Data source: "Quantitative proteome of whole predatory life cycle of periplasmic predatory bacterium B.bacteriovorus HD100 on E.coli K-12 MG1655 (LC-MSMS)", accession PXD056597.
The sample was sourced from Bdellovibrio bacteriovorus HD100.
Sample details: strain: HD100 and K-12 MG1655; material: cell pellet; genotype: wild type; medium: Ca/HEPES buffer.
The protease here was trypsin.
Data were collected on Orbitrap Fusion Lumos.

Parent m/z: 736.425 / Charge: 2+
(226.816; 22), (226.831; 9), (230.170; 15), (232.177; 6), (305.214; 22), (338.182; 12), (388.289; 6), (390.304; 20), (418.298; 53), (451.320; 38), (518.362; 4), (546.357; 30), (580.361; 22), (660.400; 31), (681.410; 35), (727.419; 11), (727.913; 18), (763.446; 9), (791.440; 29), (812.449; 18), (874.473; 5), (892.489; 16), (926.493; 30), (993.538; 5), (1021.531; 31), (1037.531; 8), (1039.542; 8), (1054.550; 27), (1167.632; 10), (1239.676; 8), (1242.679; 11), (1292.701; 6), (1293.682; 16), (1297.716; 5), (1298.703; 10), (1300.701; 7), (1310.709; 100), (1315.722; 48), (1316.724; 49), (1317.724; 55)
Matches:
- [TMTpro]-LQNMTEK[TMTpro]	99%
Formula: C51[13C]14H112N12[15N]4O19S
Bond coverage: 6 of 6
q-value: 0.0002
Source protein: Hyperpolarization-activated, cyclic nucleotide-gated K (Bd2713, Q6MJQ6)
Position in protein: 112-118
Measured neutral mass: 1470.835 Da
Stretches of unproven order: none
Peak identities: 418.298 (b1), 451.320 (y1), 681.410 (y3), 1021.531 (b6), 660.400 (b3), 926.493 (y5), 546.357 (b2), 791.440 (b4), 1054.550 (y6), 580.361 (y2), 305.214 (tag ion), 390.304 (a1), 812.449 (y4), 727.913 (precursor-17^2), 892.489 (b5), 727.419 (precursor-18^2), 763.446 (a4), 1037.531 (y6-17), 874.473 (b5-18), 993.538 (a6), 518.362 (a2)